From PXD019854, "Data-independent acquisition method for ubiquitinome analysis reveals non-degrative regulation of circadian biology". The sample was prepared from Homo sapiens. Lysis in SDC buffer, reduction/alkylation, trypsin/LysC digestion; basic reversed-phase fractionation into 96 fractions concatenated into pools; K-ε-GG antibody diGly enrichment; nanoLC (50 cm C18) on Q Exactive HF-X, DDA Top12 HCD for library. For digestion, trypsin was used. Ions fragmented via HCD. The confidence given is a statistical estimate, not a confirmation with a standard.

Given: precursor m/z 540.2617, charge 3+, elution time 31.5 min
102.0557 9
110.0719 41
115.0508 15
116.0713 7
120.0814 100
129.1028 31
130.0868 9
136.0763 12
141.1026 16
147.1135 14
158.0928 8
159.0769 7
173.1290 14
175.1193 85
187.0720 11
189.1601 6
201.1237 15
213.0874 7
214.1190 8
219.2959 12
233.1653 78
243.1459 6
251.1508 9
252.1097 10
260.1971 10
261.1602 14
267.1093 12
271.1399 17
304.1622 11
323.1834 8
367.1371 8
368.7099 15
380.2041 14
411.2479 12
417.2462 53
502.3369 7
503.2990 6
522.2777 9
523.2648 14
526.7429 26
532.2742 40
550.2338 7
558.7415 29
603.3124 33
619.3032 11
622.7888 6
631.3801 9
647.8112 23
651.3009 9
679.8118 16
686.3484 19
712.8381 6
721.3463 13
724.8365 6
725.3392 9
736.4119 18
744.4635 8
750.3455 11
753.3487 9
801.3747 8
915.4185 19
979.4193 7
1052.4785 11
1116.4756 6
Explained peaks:
- 102.0557: Imm-E
- 110.0719: Imm-H
- 120.0814: Imm-F
- 158.0928: y1-NH3
- 159.0769: internal AD-CO
- 175.1193: y1
- 187.0720: internal AD
- 233.1653: a2
- 252.1097: internal HN
- 261.1602: b2
- 304.1622: y2
- 367.1371: internal HND
- 380.2041: internal K[GG]H
- 417.2462: y3
- 503.2990: b3
- 526.7429: y9-CH4SO(2+)
- 532.2742: y4
- 550.2338: y9-NH3(2+)
- 558.7415: y9(2+)
- 603.3124: y5
- 647.8112: y10-CH4SO(2+)
- 679.8118: y10(2+)
- 686.3484: y6-CH4SO
- 721.3463: y11-CH4SO(2+)
- 750.3455: y6
- 753.3487: y11(2+)
- 801.3747: y7-CH4SO
- 915.4185: y8-CH4SO
- 979.4193: y8
- 1052.4785: y9-CH4SO
- 1116.4756: y9
Top hit: LFK[GG]HNDM[Oxidation]ADLER
Probability: 0.99
Chemical formula: C68H107N21O23S; Error: +3.9 ppm; Precursor neutral mass: 1617.763 Da; Residues whose order the peaks leave open: N5-D6